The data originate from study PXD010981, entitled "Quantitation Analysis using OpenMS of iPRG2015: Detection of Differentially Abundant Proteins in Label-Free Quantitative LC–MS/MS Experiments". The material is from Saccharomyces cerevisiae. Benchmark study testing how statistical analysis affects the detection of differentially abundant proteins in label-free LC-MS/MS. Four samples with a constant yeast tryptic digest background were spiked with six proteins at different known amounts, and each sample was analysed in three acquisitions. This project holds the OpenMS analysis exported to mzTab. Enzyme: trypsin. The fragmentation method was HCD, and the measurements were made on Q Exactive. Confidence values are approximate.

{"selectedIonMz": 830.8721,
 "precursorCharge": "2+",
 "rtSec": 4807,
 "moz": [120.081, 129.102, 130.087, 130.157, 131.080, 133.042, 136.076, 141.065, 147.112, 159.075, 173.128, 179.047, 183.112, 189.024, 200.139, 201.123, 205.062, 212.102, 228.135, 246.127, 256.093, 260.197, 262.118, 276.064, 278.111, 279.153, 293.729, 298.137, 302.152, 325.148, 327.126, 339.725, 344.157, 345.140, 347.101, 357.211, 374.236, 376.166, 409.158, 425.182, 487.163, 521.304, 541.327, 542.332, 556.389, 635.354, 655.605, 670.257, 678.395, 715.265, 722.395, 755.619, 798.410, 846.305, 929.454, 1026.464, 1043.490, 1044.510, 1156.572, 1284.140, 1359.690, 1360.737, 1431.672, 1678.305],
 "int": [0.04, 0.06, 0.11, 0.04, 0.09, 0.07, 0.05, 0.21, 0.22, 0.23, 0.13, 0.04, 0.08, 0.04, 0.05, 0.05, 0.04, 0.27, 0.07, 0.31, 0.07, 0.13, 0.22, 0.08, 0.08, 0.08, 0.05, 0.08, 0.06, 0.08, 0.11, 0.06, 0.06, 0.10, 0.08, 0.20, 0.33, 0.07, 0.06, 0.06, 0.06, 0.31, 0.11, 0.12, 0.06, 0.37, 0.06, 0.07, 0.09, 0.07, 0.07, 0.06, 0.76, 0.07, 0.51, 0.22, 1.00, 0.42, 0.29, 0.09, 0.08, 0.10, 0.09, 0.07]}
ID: GTADC[Carbamidomethyl]LNMYNFNLK (confidence 99%)
Mods: carbamidomethylation on C5
Formula: C71H109N19O23S2
Calculated monoisotopic mass: 1659.7385 Da
Mass error: -5.3 ppm
Explained intensity: 69%
Source protein: Pheromone-processing carboxypeptidase KEX1 (KEX1, P09620)
Location: 311-324
Residues the ladder does not order: G1-T2, A3-D4
Ion assignments:
m/z 120.081: Imm-F
m/z 129.102: y1-H2O
m/z 130.087: y1-NH3
m/z 131.080: a2
m/z 133.042: Imm-C(cam)
m/z 136.076: Imm-Y
m/z 141.065: b2-H2O
m/z 147.112: y1
m/z 159.075: b2
m/z 200.139: int. LN-CO
m/z 212.102: b3-H2O
m/z 228.135: int. LN
m/z 260.197: y2
m/z 262.118: int. NF
m/z 276.064: int. DC[Carbamidomethyl]
m/z 278.111: int. YN
m/z 327.126: b4-H2O
m/z 345.140: b4
m/z 347.101: int. ADC[Carbamidomethyl]
m/z 357.211: y3-NH3
m/z 374.236: y3
m/z 425.182: int. YNF
m/z 487.163: b5-H2O
m/z 521.304: y4
m/z 635.354: y5
m/z 715.265: b7-NH3
m/z 798.410: y6
m/z 846.305: b8-NH3
m/z 929.454: y7
m/z 1026.464: y8-NH3
m/z 1043.490: y8
m/z 1156.572: y9